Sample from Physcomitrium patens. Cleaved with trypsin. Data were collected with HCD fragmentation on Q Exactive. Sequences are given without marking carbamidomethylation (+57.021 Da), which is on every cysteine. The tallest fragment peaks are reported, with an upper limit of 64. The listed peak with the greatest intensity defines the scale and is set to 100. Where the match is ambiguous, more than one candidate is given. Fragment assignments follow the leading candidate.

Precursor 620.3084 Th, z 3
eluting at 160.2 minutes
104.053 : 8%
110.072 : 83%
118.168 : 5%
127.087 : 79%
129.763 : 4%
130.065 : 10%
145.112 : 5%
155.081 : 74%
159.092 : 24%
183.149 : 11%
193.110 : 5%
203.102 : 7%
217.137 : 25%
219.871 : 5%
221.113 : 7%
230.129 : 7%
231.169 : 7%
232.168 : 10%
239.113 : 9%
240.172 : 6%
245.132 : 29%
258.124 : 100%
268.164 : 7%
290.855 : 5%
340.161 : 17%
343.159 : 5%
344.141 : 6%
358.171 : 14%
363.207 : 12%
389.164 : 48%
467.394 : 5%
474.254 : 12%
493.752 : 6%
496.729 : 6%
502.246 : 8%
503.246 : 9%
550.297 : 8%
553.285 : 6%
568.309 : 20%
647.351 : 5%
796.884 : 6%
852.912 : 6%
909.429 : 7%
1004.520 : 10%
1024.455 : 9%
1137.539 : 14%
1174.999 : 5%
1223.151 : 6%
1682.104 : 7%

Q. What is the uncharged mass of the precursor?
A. Applying (m/z − 1.00728) × 3 yields 1857.903 Da.

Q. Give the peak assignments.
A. y2 (221.113) | y3 (358.171) | y5 (568.309) | y9 (1004.520) | y15++ (852.912) | b2 (155.081) | b3 (268.164) | b9++ (496.729) | b10++ (553.285) | y2-H2O (203.102) | y3-H2O (340.161) | y5-H2O (550.297) | y9-H2O++ (493.752) | a2 (127.087) | a3 (240.172) | internal-WA-CO (230.129) | internal-TH (239.113) | internal-WA (258.124) | internal-LDN (343.159) | imm(H) (110.072) | imm(W) (159.092)

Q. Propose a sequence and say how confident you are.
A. GPLDNWATHLADPLHTT
Assignment confidence: 99%

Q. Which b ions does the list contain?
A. b2, b3, b9 and b10.

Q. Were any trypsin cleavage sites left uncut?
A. Zero.

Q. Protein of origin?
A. Chlorophyll a-b binding protein, chloroplastic (LOC112289669, A9T2F8), residues 273 to 289 (other genes whose proteins hold it: 1).